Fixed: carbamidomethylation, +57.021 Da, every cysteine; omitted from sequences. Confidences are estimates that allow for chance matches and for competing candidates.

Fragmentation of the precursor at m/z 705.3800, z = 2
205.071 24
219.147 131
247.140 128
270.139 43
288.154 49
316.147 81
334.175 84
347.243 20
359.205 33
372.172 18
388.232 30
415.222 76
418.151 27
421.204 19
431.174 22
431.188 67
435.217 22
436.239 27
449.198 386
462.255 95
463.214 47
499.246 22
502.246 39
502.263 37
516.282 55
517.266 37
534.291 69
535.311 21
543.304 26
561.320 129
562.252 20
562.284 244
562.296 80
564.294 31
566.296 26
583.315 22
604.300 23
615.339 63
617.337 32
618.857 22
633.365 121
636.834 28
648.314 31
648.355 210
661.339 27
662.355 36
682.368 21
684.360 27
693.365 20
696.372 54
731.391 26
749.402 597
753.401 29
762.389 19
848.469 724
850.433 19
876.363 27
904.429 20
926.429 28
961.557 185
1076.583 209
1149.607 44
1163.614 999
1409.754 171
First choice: FVSDIVTSVDLSK [near certain]
Chemical formula: C63H104N14O22 | Calculated monoisotopic mass: 1408.7450 Da | Mass error: +0.3 ppm | Share of listed intensity explained: 77% | Bond coverage: 8 of 12 | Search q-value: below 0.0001 | Protein match: Thioredoxin reductase (CCNA_02964, A0A0H3CAF0) | Position in protein: 82-94 | Order taken from the database: F1-V2, D10-K13
Labelled peaks: 219.147 a2, 247.140 b2, 288.154 int(VTS), 316.147 int(SDI), 334.175 b3, 421.204 a4, 431.188 b4-H2O, 449.198 b4, 462.255 y4, 534.291 a5, 543.304 y5-H2O, 561.320 y5, 562.284 b5, 648.355 y6, 696.372 p-H2O++, 731.391 y7-H2O, 749.402 y7, 762.389 b7, 848.469 y8, 961.557 y9, 1076.583 y10, 1163.614 y11, 1409.754 p

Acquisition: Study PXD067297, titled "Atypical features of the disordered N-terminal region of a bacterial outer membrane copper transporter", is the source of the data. Source organism: Caulobacter vibrioides NA1000. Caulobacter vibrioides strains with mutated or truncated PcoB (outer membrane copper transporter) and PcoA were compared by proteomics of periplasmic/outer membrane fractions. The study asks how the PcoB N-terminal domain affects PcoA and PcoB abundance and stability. Recorded for this sample: strain: NA1000; medium: PYE. The sample was digested using trypsin. MS instrument: timsTOF Pro.